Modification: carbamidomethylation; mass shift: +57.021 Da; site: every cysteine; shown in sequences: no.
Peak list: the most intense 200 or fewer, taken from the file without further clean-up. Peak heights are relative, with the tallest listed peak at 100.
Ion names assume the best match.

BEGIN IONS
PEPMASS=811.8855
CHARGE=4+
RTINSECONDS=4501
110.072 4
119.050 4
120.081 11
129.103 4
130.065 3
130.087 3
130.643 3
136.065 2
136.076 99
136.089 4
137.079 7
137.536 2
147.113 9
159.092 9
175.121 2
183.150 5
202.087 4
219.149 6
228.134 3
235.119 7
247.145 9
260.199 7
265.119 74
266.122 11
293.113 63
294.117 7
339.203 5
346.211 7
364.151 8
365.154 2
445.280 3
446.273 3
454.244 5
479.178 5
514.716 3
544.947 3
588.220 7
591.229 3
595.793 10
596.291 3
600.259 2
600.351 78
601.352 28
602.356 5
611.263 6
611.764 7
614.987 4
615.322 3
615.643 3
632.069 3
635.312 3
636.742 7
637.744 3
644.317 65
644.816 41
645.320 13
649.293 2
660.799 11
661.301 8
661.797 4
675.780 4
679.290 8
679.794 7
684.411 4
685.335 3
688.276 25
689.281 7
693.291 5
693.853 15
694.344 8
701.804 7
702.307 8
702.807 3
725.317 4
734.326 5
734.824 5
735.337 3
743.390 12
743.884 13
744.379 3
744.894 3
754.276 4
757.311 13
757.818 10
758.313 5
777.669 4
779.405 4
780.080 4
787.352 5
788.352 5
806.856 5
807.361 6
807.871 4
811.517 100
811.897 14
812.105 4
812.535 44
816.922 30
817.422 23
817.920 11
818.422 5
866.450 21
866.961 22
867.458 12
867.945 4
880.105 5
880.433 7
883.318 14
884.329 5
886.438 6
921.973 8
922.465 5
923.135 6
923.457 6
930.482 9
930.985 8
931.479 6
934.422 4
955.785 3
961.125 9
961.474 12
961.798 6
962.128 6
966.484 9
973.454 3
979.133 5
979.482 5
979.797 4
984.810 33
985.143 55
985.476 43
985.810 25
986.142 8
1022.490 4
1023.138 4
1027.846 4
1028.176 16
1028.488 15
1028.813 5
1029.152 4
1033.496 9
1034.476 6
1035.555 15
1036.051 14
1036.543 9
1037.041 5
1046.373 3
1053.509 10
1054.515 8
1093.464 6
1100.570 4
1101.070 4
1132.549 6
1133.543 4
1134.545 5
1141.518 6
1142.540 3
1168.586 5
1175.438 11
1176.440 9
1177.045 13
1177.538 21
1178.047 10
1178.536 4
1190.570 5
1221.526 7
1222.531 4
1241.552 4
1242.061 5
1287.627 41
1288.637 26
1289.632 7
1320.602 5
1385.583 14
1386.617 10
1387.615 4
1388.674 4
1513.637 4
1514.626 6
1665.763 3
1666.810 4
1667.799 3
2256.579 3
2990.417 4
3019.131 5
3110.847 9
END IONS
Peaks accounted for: 147.113 y1 +K, 260.199 y2 +L, 446.273 y3 +W, 600.351 y5 +PG, 966.484 y8 +HND, 1053.509 y9 +S, 1190.570 y10 +H, 595.793 y10^2, 1287.627 y11 +P, 644.317 y11^2, 693.853 y12^2 +V, 743.390 y13^2 +V, 816.922 y14^2 +F, 544.947 y14^3, 866.450 y15^2 +V, 930.482 y16^2 +Q, 1035.555 y18^2 +PL, 1168.586 y20^2 +HE, 779.405 y20^3, 961.125 y24^3, 984.810 y25^3 +A, 293.113 b2 +YE, 364.151 b3 +A, 479.178 b4 +D, 1046.373 b8, 1175.438 b9 +E, 588.220 b9^2, 636.742 b10^2 +P, 1385.583 b11 +L, 693.291 b11^2, 1513.637 b12 +Q, 757.311 b12^2, 806.856 b13^2 +V, 129.103 y1-H2O, 130.087 y1-NH3, 635.312 y11-H2O^2, 685.335 y12-NH3^2, 921.973 y16-NH3^2, 265.119 a2, 219.149 VF-CO internal, 228.134 QV internal, 235.119 PH internal, 247.145 VF internal, 339.203 PLQ internal, 346.211 VFV internal, 445.280 VFVV internal, 454.244 PGWL internal, 684.411 PLQVFV internal, 110.072 H immonium, 120.081 F immonium, 136.076 Y immonium, 159.092 W immonium, 137.079 Y immonium iso1, 266.122 a2 iso1, 294.117 b2 iso1, 365.154 b3 iso1, 596.291 y10^2 iso1, 601.352 y5 iso1, 602.356 y5 iso2, 644.816 y11^2 iso1, 645.320 y11^2 iso2, 757.818 b12^2 iso1, 758.313 b12^2 iso2, 807.361 b13^2 iso1, 817.422 y14^2 iso1, 817.920 y14^2 iso2, 818.422 y14^2 iso3, 930.985 y16^2 iso1, 931.479 y16^2 iso2, 985.143 y25^3 iso1, 985.476 y25^3 iso2, 985.810 y25^3 iso3, 1036.051 y18^2 iso1, 1054.515 y9 iso1, 1176.440 b9 iso1, 1288.637 y11 iso1, 1289.632 y11 iso2
Sequences that fit:
* YEADEWDHEPLQVFVVPHSHNDPGWLK | 0.99
Modified residues: none | Precursor mass error: +2.4 ppm | Intensity explained: 60% | Cleavages seen: 20 of 26 | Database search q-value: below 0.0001 | From protein: Alpha-mannosidase 2 (Man2a1, P27046) | Position in protein: 155-181 | Observed mass: 3243.513 Da | Order not fixed by the main ion series: Y1-E2, E5-D7, H20-D22, P23-G24

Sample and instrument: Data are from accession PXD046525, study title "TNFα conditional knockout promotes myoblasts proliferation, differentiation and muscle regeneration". The specimen is from Mus musculus. Sample details: material: primary myoblasts; genotype: floxed control (Tnf flox); time: 2 days differentiation; extract: nuclear protein fraction. Proteins were cut into peptides with trypsin. Mass spectrometer: Orbitrap Exploris 480. Fragmentation method: HCD.